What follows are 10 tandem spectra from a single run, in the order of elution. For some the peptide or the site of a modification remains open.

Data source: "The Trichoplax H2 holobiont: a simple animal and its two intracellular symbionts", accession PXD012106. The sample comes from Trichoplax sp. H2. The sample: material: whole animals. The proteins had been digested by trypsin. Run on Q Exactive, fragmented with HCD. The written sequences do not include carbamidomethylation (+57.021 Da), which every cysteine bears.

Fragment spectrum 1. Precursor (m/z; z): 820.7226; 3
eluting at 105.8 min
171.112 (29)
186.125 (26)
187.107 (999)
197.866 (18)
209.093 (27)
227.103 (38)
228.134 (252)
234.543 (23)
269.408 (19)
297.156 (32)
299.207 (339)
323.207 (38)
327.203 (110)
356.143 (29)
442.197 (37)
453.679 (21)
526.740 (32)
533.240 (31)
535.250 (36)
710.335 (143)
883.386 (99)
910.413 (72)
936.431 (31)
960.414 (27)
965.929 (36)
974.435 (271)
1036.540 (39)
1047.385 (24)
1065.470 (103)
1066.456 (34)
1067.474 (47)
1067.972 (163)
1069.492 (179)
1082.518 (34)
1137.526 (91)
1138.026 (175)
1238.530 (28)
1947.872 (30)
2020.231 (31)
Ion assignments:
y18^2+ 1066.46
b2 +GL 171.11
b3 +G 228.13
b4 +V 327.20
b18-18 1947.87
b18-18^2+ 974.44
a4 299.21
Candidate sequences: {"GLGVQVDYNVACHCYASAAKM[Oxidation]K via the M+2 peak": "possible"}

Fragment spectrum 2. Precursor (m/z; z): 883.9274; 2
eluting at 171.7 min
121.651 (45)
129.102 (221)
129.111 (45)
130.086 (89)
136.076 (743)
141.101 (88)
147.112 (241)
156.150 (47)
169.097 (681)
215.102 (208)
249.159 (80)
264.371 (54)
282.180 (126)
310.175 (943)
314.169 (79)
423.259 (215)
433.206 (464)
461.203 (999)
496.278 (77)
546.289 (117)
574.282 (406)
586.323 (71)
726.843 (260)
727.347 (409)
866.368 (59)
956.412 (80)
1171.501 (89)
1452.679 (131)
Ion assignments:
y1 +K 147.11
y2 +Y 310.18
y8 956.41
y10 +TN 1171.50
y13 +PAI 1452.68
y13^2+ 726.84
b2 +VD 215.10
b3 +V 314.17
y1-18 129.10
y1-17 130.09
int PA-28 141.10
int PA 169.10
int PAI 282.18
imm Y 136.08
y13^2+ M+1 727.35
Candidate sequences: {"VDVPAITNTECNAAYK via the M+1 peak": "probable"}

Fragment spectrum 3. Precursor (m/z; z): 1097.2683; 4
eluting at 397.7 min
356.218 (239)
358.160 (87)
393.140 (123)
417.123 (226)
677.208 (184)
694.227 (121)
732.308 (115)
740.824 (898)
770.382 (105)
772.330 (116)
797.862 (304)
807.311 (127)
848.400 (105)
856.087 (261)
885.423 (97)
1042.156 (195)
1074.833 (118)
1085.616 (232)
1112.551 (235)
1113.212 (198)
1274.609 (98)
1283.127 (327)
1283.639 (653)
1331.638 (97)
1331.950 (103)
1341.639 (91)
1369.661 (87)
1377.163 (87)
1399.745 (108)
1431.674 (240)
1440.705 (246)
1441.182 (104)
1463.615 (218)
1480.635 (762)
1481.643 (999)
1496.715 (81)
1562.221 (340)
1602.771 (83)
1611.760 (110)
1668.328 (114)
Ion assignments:
y7 848.40
y12 1480.64
y12^2+ 740.82
y21^2+ 1283.13
y27^2+ 1562.22
y28^2+ +V 1611.76
y28^3+ 1074.83
y29^3+ +L 1112.55
y36^3+ 1369.66
b3 +NYD 393.14
b6 +GDE 694.23
b7 +I 807.31
y12-17 1463.62
y12-17^2+ 732.31
y21-17^2+ 1274.61
y22-18^2+ 1331.64
y25-17^2+ 1431.67
y28-18^2+ 1602.77
b6-17 677.21
int IEL 356.22
int DEI 358.16
int DGDE 417.12
y21^2+ M+1 1283.64
y12 M+1 1481.64
Candidate sequences: {"NYDGDEIELLVDQ[Deamidated]GAADPYLKDELLLPNFCNACNNNKK via the M+2 peak": "likely", "NYDGDEIELLVDQGAADPYLKDELLLPNFCNACNNNKK via the M+3 peak": "unlikely"}
A deamidated peptide is hard to tell from a heavier isotope of the unmodified one.

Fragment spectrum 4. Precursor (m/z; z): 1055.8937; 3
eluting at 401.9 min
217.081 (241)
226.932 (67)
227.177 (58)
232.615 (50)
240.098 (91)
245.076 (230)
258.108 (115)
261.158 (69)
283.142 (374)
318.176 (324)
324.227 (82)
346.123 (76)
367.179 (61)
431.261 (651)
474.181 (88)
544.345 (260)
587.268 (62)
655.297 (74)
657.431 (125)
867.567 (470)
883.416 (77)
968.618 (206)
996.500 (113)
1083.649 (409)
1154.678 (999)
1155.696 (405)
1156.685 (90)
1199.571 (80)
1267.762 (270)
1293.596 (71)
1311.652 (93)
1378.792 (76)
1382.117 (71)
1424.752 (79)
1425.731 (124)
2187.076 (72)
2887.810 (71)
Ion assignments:
y2 +NK 261.16
y3 +G 318.18
y4 +L 431.26
y5 +I 544.35
y6 +L 657.43
y8 +PI 867.57
y9 +T 968.62
y10 +D 1083.65
y11 +A 1154.68
y12 +I 1267.76
b5 655.30
b7 +VE 883.42
b8 +L 996.50
b11 +DSL 1311.65
b12 +L 1424.75
y13-17 1378.79
a2 283.14
int ES 217.08
int LL 227.18
int EQ-18 240.10
int DE 245.08
int EQ 258.11
int PIL 324.23
int TDE 346.12
int TDEQ 474.18
Candidate sequences: {"FYESKVELDSLLTDEQIADTPILILGNK via the M+1 peak": "confident"}

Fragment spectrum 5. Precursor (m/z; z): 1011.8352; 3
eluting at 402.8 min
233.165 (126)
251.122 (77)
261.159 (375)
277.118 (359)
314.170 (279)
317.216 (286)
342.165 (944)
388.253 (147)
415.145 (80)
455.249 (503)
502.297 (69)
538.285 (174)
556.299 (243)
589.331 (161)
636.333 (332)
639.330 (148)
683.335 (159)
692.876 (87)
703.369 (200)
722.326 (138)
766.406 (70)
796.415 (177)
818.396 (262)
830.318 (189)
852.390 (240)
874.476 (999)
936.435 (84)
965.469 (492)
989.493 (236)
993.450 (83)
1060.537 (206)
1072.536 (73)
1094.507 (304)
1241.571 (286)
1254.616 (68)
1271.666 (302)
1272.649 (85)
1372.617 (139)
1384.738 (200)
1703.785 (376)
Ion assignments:
y3 +LGK 317.22
y4 +A 388.25
y5 +N 502.30
y7 +SN 703.37
y8 +D 818.40
y9 +F 965.47
y10 +E 1094.51
y11 +F 1241.57
y12 +M 1372.62
b2 +FL 261.16
b5 +ITN 589.33
b11 1271.67
b11^2+ 636.33
b12 +I 1384.74
b12^2+ 692.88
b13^2+ +F 766.41
b11-17 1254.62
a2 233.17
int FE 277.12
int EAI 314.17
int PQKEEA 683.34
Candidate sequences: {"FLITNPQKEEAIFEMFEFDSNNALGK via the M+1 peak": "probable"}

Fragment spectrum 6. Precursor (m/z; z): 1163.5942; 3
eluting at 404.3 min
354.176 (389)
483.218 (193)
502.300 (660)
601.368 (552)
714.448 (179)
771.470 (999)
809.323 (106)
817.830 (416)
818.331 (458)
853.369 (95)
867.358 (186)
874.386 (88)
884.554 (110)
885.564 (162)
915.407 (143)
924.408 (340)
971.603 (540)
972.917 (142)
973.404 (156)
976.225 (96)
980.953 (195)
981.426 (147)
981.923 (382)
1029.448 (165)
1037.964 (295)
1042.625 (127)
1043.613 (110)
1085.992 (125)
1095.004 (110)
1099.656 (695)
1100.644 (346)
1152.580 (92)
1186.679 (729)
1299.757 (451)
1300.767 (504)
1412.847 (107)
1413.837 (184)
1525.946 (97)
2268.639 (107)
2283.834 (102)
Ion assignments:
y5 502.30
y6 +V 601.37
y7 +I 714.45
y8 +G 771.47
y9 +L 884.55
y10 +S 971.60
y11 +A 1042.63
y12 +G 1099.66
y13 +S 1186.68
y14 +L 1299.76
y15 +I 1412.85
y16 +L 1525.95
b14^2+ 874.39
b16^2+ +DV 981.43
b17^2+ +L 1037.96
b16-17^2+ 972.92
b17-17^2+ 1029.45
b18-17^2+ 1085.99
int PQQ 354.18
int PQQE 483.22
y9 M+1 885.56
b16^2+ M+1 981.92
y14 M+1 1300.77
Candidate sequences: {"DLPQQEMFTDHYQNDVLILSGASLGIVGNLAK via the M+2 peak": "probable"}

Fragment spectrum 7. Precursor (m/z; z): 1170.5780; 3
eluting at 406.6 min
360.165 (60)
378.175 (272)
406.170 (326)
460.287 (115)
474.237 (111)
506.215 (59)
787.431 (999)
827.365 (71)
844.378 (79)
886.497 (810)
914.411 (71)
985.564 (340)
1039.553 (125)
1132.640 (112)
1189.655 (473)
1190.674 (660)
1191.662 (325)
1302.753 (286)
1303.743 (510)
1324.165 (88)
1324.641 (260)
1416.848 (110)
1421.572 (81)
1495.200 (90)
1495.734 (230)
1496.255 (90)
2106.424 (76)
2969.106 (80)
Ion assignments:
y4 460.29
y7 +PTE 787.43
y8 +V 886.50
y9 +V 985.56
y10 +F 1132.64
y11 +G 1189.66
y12 +I 1302.75
b4 406.17
b8-17 844.38
a4 378.18
Candidate sequences: {"GSNFIDNICVYAESDKDYIIGFVVPTEATLR via the M+3 peak": "probable"}

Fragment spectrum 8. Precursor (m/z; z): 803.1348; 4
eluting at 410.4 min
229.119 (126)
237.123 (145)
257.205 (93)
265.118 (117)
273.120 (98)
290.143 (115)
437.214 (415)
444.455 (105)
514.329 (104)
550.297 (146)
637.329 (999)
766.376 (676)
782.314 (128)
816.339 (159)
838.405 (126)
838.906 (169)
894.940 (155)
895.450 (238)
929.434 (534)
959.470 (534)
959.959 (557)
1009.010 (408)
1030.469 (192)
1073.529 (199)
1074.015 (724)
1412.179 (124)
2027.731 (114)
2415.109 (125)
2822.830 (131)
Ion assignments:
y2 +DR 290.14
y3 +F 437.21
y4 +L 550.30
y5 +S 637.33
y6 +E 766.38
y7 +Y 929.43
y8 +T 1030.47
y13^2+ 838.41
y14^2+ +L 894.94
y15^2+ +E 959.47
y16^2+ +V 1009.01
y17^2+ +E 1073.53
b8 816.34
y2-17 273.12
int VE 229.12
int TY-28 237.12
int TY 265.12
y13^2+ M+1 838.91
Candidate sequences: {"IANSGEEDFVEVELDRFNLTYESLFDR via the M+2 peak": "confident"}

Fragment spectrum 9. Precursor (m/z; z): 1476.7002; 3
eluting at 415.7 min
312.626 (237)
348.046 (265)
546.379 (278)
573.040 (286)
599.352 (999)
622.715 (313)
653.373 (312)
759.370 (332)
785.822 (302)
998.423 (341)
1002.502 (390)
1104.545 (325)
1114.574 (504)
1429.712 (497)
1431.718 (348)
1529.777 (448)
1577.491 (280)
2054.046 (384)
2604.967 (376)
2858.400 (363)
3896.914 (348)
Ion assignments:
y5 599.35
y6 +C 759.37
y9 +IQN 1114.57
y12 +DTV 1429.71
y18 2054.05
b9 1104.55
b16^2+ 998.42
Candidate sequences: {"FLGPEIYFHPEFCNEDFQTPISEVVDTVIQNCPIDVR via the M+3 peak": "possible"}

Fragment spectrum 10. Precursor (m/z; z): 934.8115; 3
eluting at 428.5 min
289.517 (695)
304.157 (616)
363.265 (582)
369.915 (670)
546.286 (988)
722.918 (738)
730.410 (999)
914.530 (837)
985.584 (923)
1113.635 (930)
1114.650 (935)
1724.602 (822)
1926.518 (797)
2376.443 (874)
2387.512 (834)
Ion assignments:
y2 +ER 304.16
y4 +LE 546.29
y6 +AI 730.41
y8 +AI 914.53
y9 +A 985.58
y10 +Q 1113.64
Candidate sequences: {"VSGPEPGYVTTPICMVQAAIAILEER via the M+1 peak": "possible"}